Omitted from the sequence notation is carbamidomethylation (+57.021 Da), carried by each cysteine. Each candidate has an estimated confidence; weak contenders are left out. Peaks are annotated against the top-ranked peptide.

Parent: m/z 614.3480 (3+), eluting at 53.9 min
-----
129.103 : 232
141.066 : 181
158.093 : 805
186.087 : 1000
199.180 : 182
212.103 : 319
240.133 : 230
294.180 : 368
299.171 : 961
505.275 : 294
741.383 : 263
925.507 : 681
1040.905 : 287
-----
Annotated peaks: 294.180 [y2 +FK]; 505.275 [y4 +PN]; 186.087 [b2 +NA]; 299.171 [b3 +I]; 129.103 [y1-H2O]; 158.093 [a2]; 212.103 [PN internal]
Candidate sequences: {"NAIIATGSRPIELPNFK": "fairly confident, 90%"}
Mods: none | Elemental formula: C83H137N23O24 | Calculated mass: 1840.0207 Da | Backbone bonds with an ion: 4 of 16 | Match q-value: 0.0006 | Protein: Dihydrolipoyl dehydrogenase (pdhD, P21880) | Species: Bacillus subtilis | Order not fixed by the main ion series: N1-A2, I4-L13, P14-N15, F16-K17

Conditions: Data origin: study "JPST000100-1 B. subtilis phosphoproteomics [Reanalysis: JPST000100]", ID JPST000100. Organism of origin: Bacillus subtilis. Recorded for this sample: extract: phosphopeptide enrichment. The protein sample was treated with trypsin for digestion. Data acquired on TripleTOF 5600.